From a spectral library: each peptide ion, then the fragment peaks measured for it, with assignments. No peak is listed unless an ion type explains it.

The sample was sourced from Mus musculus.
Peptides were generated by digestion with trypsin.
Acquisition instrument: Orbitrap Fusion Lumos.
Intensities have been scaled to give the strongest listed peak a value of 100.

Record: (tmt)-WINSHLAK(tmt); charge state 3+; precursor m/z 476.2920
159.092: 4 = imm(W)
197.104: 9 = int(SH-CO)
223.156: 8 = int(HL-CO)
225.099: 4 = int(SH)
230.171: 100 = intact tag
251.151: 6 = int(HL)
376.277: 49 = y1+
388.256: 9 = a1+
416.250: 36 = b1+
434.238: 5 = b5++
447.314: 90 = y2+
501.339: 5 = a2+
529.335: 32 = b2+
560.398: 47 = y3+
615.383: 6 = a3+
643.378: 55 = b3+
702.415: 30 = a4+
712.400: 16 = b4-H2O+
730.410: 45 = b4+
Estimated probability: 0.99

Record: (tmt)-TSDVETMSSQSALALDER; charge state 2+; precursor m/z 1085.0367
158.093: 7 = y1-NH3+
175.119: 32 = y1+
185.129: 4 = int(AL)
216.098: 4 = int(SQ)
230.171: 32 = intact tag
287.135: 12 = y2-NH3+
303.224: 8 = a1+
304.162: 100 = y2+
331.218: 14 = b1+
390.256: 5 = a2+
402.161: 6 = y3-NH3+
418.250: 4 = b2+
533.278: 65 = b3+
603.310: 5 = y5+
632.346: 13 = b4+
733.392: 6 = a5+
761.388: 19 = b5+
834.445: 6 = a6+
844.427: 9 = b6-H2O+
862.436: 16 = b6+
993.477: 9 = b7+
1080.506: 5 = b8+
1537.714: 6 = y14+
Estimated probability: 0.99